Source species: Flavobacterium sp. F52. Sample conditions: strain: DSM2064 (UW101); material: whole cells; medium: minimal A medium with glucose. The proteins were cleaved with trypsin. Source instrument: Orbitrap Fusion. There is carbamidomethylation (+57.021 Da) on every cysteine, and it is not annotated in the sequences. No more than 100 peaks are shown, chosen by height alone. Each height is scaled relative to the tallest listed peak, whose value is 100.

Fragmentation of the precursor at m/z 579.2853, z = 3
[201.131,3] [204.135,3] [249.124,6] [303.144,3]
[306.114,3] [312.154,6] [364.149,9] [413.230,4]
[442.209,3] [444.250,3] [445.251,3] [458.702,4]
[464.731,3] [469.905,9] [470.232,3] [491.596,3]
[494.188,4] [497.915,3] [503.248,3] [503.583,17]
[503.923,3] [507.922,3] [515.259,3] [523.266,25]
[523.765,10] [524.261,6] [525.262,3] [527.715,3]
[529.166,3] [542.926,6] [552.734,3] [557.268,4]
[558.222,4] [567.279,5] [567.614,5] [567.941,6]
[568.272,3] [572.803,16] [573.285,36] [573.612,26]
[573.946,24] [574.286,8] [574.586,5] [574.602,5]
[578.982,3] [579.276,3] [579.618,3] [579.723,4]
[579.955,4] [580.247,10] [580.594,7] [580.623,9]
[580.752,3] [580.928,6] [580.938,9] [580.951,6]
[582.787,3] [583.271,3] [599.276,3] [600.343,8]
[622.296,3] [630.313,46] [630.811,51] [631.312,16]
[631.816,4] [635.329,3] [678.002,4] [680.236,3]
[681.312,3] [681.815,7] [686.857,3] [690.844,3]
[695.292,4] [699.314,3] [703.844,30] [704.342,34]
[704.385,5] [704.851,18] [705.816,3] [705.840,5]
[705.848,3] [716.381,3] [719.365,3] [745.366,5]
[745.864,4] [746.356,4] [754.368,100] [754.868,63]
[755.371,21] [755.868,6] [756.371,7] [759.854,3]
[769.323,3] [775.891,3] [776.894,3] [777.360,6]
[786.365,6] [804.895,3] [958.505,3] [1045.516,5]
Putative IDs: {"EVTFDVSDKDRPAEK": 0.99}
PTMs: none
Calculated monoisotopic mass: 1734.8424 Da
Backbone bonds with an ion: 8 of 14
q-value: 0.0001
Order not shown by the fragments: E1-V2, D8-D10, P12-K15
Fragment matches: y4 444.250, y5 600.343, y8 958.505, y9 1045.516, y9++ 523.266, y10++ 572.803, y11++ 630.313, y12++ 703.844, y13++ 754.368, y13+++ 503.248, y7-H2O++ 413.230, y13-H2O++ 745.366, b3-H2O 312.154, b14-H2O++ 786.365, precursor-H2O+++ 573.285, precursor-NH3+++ 573.612, internal TF 249.124, internal TFD 364.149, internal DKDR 515.259, y9++ isotope 523.765, precursor-NH3+++ isotope 573.946, precursor-NH3+++ 2nd isotope 574.286, y11++ isotope 630.811, y11++ 2nd isotope 631.312, y11++ 3rd isotope 631.816, y12++ isotope 704.342, y13-H2O++ isotope 745.864, y13++ isotope 754.868, y13++ 2nd isotope 755.371, y13++ 3rd isotope 755.868